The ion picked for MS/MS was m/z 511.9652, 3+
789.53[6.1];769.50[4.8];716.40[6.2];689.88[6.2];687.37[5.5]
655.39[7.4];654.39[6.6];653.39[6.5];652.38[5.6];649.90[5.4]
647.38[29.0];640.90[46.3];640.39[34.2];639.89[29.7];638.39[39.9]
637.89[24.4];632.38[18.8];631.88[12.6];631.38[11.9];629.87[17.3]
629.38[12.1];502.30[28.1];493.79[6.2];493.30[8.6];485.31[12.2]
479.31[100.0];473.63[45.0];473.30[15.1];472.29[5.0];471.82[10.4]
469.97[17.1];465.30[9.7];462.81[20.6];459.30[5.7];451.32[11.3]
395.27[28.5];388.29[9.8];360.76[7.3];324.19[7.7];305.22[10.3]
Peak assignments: 305.22: whole tag | 324.19: b(3)²⁺ | 360.76: y(3)²⁺ | 395.27: y(4)-H3PO4²⁺ | 451.32: y(1) | 479.31: prec-H3PO4³⁺ | 493.30: b(6)-H3PO4²⁺ | 629.38: b(3)-H2O | 647.38: b(3) | 716.40: b(4)-H3PO4 | 789.53: y(4)-H3PO4
Top candidate: (+304.21)-RADS(+79.97)LRK(+304.21) (confidence 0.95)
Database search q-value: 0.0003
From protein: Regulating synaptic membrane exocytosis protein 2 (Rims2, Q9EQZ7)
Measured neutral mass: 1532.874 Da
Stretches of unproven order: R1-D3, L5-R6

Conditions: The analysed material came from Mus musculus. Recorded for this sample: strain: C57BL/6J; material: substantia nigra; extract: phosphopeptide enrichment (Fe-NTA); method: TMTpro multiplex, Orbitrap LC-MS/MS; mixed conditions: alpha-synuclein monomer or preformed fibril injection, normoxia (21% oxygen) or hypoxia (11% oxygen). Protease: trypsin. Precursors were fragmented using HCD.